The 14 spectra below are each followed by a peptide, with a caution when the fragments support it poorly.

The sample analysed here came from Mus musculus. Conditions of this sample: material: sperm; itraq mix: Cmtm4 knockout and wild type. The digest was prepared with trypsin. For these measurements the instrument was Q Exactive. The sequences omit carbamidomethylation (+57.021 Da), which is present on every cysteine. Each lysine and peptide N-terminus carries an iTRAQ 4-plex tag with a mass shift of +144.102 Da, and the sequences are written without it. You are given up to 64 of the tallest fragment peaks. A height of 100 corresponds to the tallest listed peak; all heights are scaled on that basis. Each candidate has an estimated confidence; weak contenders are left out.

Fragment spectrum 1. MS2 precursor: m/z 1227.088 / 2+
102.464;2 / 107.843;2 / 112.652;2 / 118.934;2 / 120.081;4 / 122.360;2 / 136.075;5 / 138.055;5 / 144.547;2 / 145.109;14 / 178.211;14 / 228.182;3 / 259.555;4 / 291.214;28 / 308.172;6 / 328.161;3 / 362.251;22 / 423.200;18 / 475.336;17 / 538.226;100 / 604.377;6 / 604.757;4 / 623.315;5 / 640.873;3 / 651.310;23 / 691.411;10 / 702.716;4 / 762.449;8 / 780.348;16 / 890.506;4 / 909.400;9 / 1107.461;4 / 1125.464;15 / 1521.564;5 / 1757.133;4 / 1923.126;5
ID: YDDIEETN(deam)YFQQASELAK (85%); or other (15%)
Peak identities: 120.081 -> imm(F), 136.075 -> imm(Y), 145.109 -> whole tag, 291.214 -> y1, 308.172 -> b1, 328.161 -> internal-QQA, 362.251 -> y2, 423.200 -> b2, 475.336 -> y3, 538.226 -> b3, 604.377 -> y4, 623.315 -> a4, 651.310 -> b4, 691.411 -> y5, 762.449 -> y6, 780.348 -> b5, 890.506 -> y7, 909.400 -> b6, 1107.461 -> b8-H2O, 1125.464 -> b8

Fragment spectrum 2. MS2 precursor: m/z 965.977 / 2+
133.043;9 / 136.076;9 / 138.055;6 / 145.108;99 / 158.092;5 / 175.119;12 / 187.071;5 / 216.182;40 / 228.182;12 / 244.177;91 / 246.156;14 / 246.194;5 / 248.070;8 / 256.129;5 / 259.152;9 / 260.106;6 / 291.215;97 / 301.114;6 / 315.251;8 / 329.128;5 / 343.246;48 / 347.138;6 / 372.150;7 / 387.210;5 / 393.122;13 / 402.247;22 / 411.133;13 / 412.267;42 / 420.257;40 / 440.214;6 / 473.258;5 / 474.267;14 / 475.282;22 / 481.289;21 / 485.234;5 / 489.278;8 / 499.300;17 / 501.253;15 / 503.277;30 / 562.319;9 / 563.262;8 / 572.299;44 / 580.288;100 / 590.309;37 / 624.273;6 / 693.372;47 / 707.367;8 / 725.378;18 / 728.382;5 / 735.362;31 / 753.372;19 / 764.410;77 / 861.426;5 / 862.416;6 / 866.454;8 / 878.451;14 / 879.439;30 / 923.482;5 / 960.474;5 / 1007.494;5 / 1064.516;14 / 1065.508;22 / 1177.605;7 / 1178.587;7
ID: VVCSYLGEN(deam)ALCEK (70%); or VVCSYLGENALCEK isolated at M+1 (25%)
A deamidated peptide is hard to tell from a heavier isotope of the unmodified one.
Peak identities under the best match: 133.043 -> imm(C(cam)), 136.076 -> imm(Y), 145.108 -> whole tag, 187.071 -> internal-GE, 216.182 -> a1, 244.177 -> b1, 248.070 -> internal-CS, 260.106 -> internal-VC, 291.215 -> y1, 315.251 -> a2, 329.128 -> internal-VCS-H2O, 343.246 -> b2, 347.138 -> internal-VCS, 393.122 -> internal-CSY-H2O, 402.247 -> y2-H2O, 411.133 -> internal-CSY, 420.257 -> y2, 475.282 -> a3, 503.277 -> b3, 563.262 -> y3-NH3, 572.299 -> b4-H2O, 580.288 -> y3, 590.309 -> b4, 693.372 -> y4, 725.378 -> a5, 735.362 -> b5-H2O, 753.372 -> b5, 764.410 -> y5, 861.426 -> y6-H2O, 862.416 -> y6-NH3, 866.454 -> b6, 879.439 -> y6, 923.482 -> b7, 1065.508 -> y8, 1178.587 -> y9

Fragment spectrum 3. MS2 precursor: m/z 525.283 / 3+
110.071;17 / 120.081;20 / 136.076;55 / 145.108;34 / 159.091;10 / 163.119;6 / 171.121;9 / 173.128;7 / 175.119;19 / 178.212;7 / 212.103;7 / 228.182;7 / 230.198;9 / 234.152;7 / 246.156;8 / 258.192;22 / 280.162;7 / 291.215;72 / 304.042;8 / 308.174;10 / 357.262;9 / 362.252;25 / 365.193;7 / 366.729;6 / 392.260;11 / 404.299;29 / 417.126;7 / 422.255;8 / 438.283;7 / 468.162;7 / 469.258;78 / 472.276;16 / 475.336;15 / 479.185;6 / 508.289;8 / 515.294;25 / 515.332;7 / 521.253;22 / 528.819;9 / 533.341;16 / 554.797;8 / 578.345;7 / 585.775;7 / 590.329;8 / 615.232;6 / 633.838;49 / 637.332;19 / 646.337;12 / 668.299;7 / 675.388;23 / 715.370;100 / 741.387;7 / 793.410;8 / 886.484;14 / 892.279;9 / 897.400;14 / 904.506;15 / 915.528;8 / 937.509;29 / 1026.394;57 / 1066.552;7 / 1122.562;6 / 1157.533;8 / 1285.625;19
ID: YSLEPVADELK and a sodium ion in place of a proton (+21.982 Da), position not fixed by the fragments (90%)
Peak identities: 136.076 -> imm(Y), 145.108 -> whole tag, 291.215 -> y1, 308.174 -> b1, 404.299 -> y2, 469.258 -> y7 2+, 508.289 -> b3, 515.332 -> y3-H2O, 533.341 -> y3, 633.838 -> y10 2+, 637.332 -> b4, 741.387 -> y5, 886.484 -> b7-H2O, 937.509 -> y7, 1066.552 -> y8

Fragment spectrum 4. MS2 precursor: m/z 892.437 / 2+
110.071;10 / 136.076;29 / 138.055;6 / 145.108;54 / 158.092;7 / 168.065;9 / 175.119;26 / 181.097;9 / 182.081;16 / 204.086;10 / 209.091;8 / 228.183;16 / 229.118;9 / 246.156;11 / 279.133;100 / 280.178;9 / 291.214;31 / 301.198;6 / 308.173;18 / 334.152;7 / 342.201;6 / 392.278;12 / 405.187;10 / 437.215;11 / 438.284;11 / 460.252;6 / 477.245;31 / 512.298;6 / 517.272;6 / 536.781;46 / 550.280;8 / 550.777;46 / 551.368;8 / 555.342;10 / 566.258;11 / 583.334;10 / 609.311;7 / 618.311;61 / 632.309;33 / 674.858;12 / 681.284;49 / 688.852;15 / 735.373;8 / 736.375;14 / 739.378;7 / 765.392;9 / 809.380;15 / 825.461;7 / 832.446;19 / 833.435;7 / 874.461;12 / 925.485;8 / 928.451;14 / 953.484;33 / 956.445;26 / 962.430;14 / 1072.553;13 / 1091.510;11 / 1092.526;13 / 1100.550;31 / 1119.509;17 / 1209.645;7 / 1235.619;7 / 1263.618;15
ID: YEEDKFYLEPY (99%)
Peak identities: 136.076 -> imm(Y), 145.108 -> whole tag, 182.081 -> y1, 279.133 -> y2, 280.178 -> a1, 308.173 -> b1, 437.215 -> b2, 477.245 -> b5 2+, 517.272 -> internal-EDK, 550.777 -> b6 2+, 566.258 -> b3, 583.334 -> internal-KFY, 632.309 -> b7 2+, 681.284 -> b4, 688.852 -> b8 2+, 925.485 -> a5, 953.484 -> b5, 1072.553 -> a6, 1100.550 -> b6, 1235.619 -> a7, 1263.618 -> b7

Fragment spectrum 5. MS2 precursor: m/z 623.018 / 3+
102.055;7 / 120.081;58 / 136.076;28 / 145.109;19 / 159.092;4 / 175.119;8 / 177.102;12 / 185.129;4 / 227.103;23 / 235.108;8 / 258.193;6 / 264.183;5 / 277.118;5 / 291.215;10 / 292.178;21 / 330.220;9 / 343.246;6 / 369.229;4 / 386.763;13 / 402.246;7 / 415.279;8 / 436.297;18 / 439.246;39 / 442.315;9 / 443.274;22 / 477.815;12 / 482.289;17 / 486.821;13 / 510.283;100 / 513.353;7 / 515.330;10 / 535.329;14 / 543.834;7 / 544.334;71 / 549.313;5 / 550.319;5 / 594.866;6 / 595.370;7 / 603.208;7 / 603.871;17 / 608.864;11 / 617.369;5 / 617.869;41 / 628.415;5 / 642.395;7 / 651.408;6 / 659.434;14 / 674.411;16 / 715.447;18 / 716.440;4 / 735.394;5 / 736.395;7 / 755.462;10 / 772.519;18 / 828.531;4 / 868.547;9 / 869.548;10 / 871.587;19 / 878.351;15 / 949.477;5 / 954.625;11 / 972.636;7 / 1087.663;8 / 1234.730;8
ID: LKEIVTN(deam)FLAGFEP (99%)
Peak identities: 102.055 -> imm(E), 120.081 -> imm(F), 145.109 -> whole tag, 185.129 -> internal-LA, 227.103 -> y2-H2O, 258.193 -> b1, 277.118 -> internal-FE, 330.220 -> b3 2+, 386.763 -> b4 2+, 402.246 -> internal-KE, 436.297 -> b5 2+, 477.815 -> b6-H2O 2+, 486.821 -> b6 2+, 515.330 -> internal-KEI, 535.329 -> b7-H2O 2+, 544.334 -> b7 2+, 608.864 -> b8-H2O 2+, 617.869 -> b8 2+, 659.434 -> b3, 674.411 -> b9 2+, 772.519 -> b4, 871.587 -> b5, 954.625 -> b6-H2O, 972.636 -> b6, 1087.663 -> b7, 1234.730 -> b8

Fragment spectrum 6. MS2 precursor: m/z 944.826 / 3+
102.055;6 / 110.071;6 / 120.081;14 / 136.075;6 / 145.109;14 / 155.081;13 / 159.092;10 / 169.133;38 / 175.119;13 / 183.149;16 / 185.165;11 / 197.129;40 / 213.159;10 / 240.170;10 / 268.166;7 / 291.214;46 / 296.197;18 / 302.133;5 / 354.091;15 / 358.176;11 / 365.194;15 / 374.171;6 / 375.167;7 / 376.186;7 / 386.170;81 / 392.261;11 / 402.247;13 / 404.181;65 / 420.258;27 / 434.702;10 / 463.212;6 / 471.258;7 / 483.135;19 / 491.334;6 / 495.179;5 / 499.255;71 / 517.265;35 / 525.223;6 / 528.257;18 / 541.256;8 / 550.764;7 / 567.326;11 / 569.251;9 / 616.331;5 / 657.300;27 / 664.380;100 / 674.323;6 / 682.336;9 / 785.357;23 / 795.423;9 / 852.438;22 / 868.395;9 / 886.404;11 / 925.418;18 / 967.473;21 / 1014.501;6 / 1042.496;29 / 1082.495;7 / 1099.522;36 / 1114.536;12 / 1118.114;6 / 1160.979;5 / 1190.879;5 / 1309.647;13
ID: GYYEQTGVGPLPVVLFN(deam)GMPFEK isolated at M+1 (90%)
Peak identities: 102.055 -> imm(E), 120.081 -> imm(F), 136.075 -> imm(Y), 145.109 -> whole tag, 155.081 -> internal-GP, 169.133 -> internal-PV-CO, 185.165 -> internal-VL-CO, 197.129 -> internal-PV, 213.159 -> internal-VL, 268.166 -> internal-GPL, 291.214 -> y1, 296.197 -> internal-PVV, 365.194 -> b2, 374.171 -> internal-PFE, 376.186 -> internal-LFN(deam), 402.247 -> y2-H2O, 420.258 -> y2, 528.257 -> b3, 567.326 -> y3, 657.300 -> b4, 664.380 -> y4, 785.357 -> b5, 795.423 -> y5, 852.438 -> y6, 868.395 -> b6-H2O, 886.404 -> b6, 925.418 -> b7-H2O, 967.473 -> y7, 1014.501 -> a8, 1042.496 -> b8, 1082.495 -> b9-NH3, 1099.522 -> b9, 1114.536 -> y8, 1309.647 -> b11

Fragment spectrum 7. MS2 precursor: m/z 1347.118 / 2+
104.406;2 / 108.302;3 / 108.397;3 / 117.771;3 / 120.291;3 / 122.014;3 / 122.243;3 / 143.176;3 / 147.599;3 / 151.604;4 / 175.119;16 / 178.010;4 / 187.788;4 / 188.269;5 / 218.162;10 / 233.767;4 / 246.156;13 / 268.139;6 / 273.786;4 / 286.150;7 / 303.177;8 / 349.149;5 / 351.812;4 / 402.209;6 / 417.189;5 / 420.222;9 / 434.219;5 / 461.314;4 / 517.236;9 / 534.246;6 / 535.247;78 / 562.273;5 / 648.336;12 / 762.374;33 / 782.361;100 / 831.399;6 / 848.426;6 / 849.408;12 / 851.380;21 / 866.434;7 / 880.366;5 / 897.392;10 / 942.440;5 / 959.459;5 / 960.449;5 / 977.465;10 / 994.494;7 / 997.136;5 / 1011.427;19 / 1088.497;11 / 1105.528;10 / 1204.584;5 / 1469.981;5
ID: TSSDLNSQQVLYSDNN(deam)GYQMQR (90%)
Peak identities: 175.119 -> y1, 218.162 -> a1, 246.156 -> b1, 286.150 -> y2-NH3, 303.177 -> y2, 349.149 -> internal-GYQ, 402.209 -> b3-H2O, 417.189 -> y3-NH3, 420.222 -> b3, 434.219 -> y3, 517.236 -> b4-H2O, 535.247 -> b4, 562.273 -> y4, 648.336 -> b5, 762.374 -> b6, 782.361 -> y6, 831.399 -> b7-H2O, 849.408 -> b7, 880.366 -> y7-NH3, 897.392 -> y7, 959.459 -> b8-H2O, 960.449 -> b8-NH3, 977.465 -> b8, 1011.427 -> y8, 1088.497 -> b9-NH3, 1105.528 -> b9, 1204.584 -> b10

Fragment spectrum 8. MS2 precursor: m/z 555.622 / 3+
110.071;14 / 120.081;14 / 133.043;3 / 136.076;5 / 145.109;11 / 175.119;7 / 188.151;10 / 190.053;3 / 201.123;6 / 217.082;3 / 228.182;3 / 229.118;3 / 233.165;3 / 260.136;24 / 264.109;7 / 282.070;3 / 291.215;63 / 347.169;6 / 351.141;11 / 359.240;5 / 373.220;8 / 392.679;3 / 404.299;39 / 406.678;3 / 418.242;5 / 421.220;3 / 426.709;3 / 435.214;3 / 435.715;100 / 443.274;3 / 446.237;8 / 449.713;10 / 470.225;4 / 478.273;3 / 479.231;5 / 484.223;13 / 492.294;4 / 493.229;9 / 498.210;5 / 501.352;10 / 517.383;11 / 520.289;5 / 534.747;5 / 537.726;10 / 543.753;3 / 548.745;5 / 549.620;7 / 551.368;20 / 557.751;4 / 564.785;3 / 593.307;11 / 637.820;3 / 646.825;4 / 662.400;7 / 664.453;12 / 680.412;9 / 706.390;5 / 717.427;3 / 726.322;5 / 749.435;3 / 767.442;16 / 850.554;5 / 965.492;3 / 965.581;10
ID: DLFSD(-h2o)GHSEFLK (45%); or DLFS(-h2o)DGHSEFLK (45%)
Localization is not certain.
Peak identities under the best match: 110.071 -> imm(H), 120.081 -> imm(F), 145.109 -> whole tag, 217.082 -> internal-SE, 260.136 -> b1, 291.215 -> y1, 373.220 -> b2, 404.299 -> y2, 449.713 -> b7 2+, 484.223 -> b8-H2O 2+, 492.294 -> a3, 493.229 -> b8 2+, 520.289 -> b3, 548.745 -> b9-H2O 2+, 549.620 -> precursor-H2O 3+, 551.368 -> y3, 557.751 -> b9 2+, 637.820 -> y10-H2O 2+, 646.825 -> y10 2+, 662.400 -> y4-H2O, 680.412 -> y4, 749.435 -> y5-H2O, 767.442 -> y5

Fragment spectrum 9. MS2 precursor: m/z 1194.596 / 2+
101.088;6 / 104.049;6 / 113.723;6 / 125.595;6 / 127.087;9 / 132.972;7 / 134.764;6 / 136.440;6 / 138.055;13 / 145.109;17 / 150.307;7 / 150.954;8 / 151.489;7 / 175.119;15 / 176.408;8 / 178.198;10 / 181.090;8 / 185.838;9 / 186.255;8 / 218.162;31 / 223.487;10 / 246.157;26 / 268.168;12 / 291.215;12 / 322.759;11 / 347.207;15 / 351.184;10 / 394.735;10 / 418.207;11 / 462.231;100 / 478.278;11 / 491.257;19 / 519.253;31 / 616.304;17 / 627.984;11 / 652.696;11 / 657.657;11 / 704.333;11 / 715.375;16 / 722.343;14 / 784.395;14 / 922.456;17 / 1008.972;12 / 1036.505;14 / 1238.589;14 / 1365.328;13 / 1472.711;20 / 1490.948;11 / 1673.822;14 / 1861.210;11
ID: TTN(deam)GPVSLFSTTNTVGSSGTTGR isolated at M+1 (90%)
Peak identities: 145.109 -> whole tag, 175.119 -> y1, 218.162 -> a1, 246.157 -> b1, 347.207 -> b2, 462.231 -> b3, 491.257 -> y5, 519.253 -> b4, 616.304 -> b5, 704.333 -> y8-H2O, 715.375 -> b6, 722.343 -> y8, 784.395 -> b7-H2O, 922.456 -> y10, 1036.505 -> y11, 1238.589 -> y13

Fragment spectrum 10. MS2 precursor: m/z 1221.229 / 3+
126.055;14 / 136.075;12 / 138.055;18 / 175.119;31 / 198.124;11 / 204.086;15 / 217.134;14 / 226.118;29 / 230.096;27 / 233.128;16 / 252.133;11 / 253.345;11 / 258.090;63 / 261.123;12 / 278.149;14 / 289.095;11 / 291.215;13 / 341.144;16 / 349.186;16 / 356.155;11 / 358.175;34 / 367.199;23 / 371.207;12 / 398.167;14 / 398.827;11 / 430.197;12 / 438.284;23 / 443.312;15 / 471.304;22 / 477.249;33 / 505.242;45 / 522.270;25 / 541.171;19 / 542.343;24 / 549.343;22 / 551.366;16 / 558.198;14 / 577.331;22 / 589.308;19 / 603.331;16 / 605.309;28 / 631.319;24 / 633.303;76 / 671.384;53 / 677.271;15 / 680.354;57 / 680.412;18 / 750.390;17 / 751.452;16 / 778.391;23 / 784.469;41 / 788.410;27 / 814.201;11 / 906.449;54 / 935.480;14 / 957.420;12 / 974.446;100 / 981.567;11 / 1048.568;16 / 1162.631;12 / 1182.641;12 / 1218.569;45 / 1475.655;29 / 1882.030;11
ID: EPPYFQPPTAPLPQN(deam)GCFPCPFPCQAQQSR (80%); or EPPYFQPPTAPLPQ(deam)NGCFPCPFPCQAQQSR (5%); or other (15%)
Peak identities under the best match: 136.075 -> imm(Y), 175.119 -> y1, 341.144 -> internal-PQN(deam), 358.175 -> internal-PPY, 367.199 -> internal-PPTA, 371.207 -> b2, 398.167 -> internal-PQN(deam)G, 430.197 -> y7-H2O 2+, 505.242 -> internal-PPYF, 558.198 -> internal-PQN(deam)GC, 577.331 -> internal-PPTAPL, 589.308 -> y5, 603.331 -> a4, 631.319 -> b4, 633.303 -> internal-PPYFQ, 750.390 -> a5, 778.391 -> b5, 906.449 -> b6, 957.420 -> y8-NH3, 974.446 -> y8, 1218.569 -> y10, 1475.655 -> y12

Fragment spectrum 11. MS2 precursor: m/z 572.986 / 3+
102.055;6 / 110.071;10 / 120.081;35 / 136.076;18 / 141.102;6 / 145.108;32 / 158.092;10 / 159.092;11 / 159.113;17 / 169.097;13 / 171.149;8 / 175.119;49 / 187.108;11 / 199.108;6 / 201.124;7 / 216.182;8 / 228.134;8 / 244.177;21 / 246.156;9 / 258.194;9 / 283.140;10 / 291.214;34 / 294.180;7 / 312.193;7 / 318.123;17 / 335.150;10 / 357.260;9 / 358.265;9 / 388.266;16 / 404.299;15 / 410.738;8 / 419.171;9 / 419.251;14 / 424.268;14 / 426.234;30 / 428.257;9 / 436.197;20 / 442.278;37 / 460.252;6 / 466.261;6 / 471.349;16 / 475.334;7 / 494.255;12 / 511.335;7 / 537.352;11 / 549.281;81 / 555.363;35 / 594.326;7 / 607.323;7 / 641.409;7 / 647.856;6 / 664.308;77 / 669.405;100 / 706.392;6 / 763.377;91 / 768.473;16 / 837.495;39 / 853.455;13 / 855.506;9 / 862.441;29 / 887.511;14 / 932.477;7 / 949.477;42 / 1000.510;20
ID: VPTLNVSVVDLTCR (75%); or other (25%)
Peak identities: 145.108 -> whole tag, 158.092 -> y1-NH3, 159.113 -> internal-VS-CO, 169.097 -> internal-VS-H2O, 175.119 -> y1, 187.108 -> internal-VS, 199.108 -> internal-PT, 216.182 -> a1, 228.134 -> internal-LN, 244.177 -> b1, 294.180 -> internal-PTL-H2O, 312.193 -> internal-PTL, 318.123 -> y2-NH3, 335.150 -> y2, 419.171 -> y3-NH3, 424.268 -> b3-H2O, 426.234 -> internal-PTLN, 436.197 -> y3, 442.278 -> b3, 537.352 -> b4-H2O, 549.281 -> y4, 555.363 -> b4, 641.409 -> a5, 664.308 -> y5, 669.405 -> b5, 763.377 -> y6, 768.473 -> b6, 837.495 -> b7-H2O, 855.506 -> b7, 862.441 -> y7, 949.477 -> y8

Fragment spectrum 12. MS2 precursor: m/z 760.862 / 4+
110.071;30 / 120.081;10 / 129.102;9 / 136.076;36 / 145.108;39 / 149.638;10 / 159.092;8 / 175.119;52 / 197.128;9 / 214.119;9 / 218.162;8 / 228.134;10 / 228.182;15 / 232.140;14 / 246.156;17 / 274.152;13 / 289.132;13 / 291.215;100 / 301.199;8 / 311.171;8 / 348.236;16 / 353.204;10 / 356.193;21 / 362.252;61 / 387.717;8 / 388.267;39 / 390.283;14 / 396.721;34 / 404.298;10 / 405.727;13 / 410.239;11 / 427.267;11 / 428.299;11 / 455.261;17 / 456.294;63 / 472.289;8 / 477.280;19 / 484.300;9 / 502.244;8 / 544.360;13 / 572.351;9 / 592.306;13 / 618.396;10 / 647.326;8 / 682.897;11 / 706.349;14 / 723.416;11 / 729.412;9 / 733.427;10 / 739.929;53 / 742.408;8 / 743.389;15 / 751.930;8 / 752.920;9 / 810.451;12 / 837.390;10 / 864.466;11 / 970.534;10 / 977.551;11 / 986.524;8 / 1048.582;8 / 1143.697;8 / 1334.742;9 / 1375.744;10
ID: TPLPSTSAAITINCHTCAYMNDDAK (90%)
Peak identities: 110.071 -> imm(H), 136.076 -> imm(Y), 145.108 -> whole tag, 218.162 -> a1, 246.156 -> b1, 291.215 -> y1, 362.252 -> y2, 428.299 -> a3, 456.294 -> b3, 477.280 -> y3, 592.306 -> y4, 706.349 -> y5, 723.416 -> b6-H2O, 810.451 -> b7-H2O, 837.390 -> y6, 970.534 -> b9

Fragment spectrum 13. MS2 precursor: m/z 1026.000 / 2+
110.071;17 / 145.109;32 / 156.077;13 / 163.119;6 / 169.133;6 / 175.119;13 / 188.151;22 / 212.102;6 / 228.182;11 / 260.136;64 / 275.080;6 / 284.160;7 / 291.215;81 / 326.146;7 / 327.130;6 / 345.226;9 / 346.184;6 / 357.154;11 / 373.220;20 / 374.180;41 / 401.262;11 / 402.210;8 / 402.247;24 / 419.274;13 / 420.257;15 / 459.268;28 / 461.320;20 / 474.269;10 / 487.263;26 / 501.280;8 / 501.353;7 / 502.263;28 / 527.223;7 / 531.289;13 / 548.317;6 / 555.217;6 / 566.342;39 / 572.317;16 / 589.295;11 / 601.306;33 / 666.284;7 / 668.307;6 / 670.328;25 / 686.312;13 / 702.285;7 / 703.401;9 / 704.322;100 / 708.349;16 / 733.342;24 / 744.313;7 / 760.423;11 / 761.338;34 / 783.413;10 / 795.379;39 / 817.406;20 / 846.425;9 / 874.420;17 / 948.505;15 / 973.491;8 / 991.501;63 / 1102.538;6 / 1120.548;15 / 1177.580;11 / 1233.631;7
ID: N(deam)NINCLWPVSCQEK (95%)
Peak identities: 145.109 -> whole tag, 260.136 -> b1, 275.080 -> internal-NC, 284.160 -> internal-PVS, 291.215 -> y1, 346.184 -> a2, 357.154 -> b2-NH3, 374.180 -> b2, 402.247 -> y2-H2O, 420.257 -> y2, 459.268 -> a3, 487.263 -> b3, 531.289 -> y3-NH3, 548.317 -> y3, 589.295 -> y8 2+, 601.306 -> b4, 708.349 -> y4, 733.342 -> a5, 744.313 -> b5-NH3, 761.338 -> b5, 795.379 -> y5, 846.425 -> a6, 874.420 -> b6, 973.491 -> y7-H2O, 991.501 -> y7, 1177.580 -> y8

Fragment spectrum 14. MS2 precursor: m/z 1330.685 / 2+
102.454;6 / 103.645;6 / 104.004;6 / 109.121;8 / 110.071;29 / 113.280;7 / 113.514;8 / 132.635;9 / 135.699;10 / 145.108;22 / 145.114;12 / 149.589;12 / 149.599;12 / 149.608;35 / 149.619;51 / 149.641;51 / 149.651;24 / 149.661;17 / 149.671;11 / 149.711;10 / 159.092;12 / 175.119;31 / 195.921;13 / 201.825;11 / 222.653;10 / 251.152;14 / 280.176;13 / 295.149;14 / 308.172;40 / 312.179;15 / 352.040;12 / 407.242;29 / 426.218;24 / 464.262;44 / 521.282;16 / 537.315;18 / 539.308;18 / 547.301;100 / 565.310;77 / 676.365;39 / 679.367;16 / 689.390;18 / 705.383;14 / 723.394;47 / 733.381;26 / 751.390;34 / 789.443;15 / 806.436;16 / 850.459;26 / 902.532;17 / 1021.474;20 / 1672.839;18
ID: YVGTWVHGQQEGAAELIHLNHR isolated at M+1 (99%)
Peak identities: 110.071 -> imm(H), 145.108 -> whole tag, 159.092 -> imm(W), 175.119 -> y1, 251.152 -> internal-IH, 280.176 -> a1, 295.149 -> y2-NH3, 308.172 -> b1, 312.179 -> y2, 407.242 -> b2, 426.218 -> y3, 464.262 -> b3, 537.315 -> a4, 539.308 -> y4, 547.301 -> b4-H2O, 565.310 -> b4, 676.365 -> y5, 723.394 -> a5, 733.381 -> b5-H2O, 751.390 -> b5, 789.443 -> y6, 850.459 -> b6, 902.532 -> y7, 1672.839 -> y15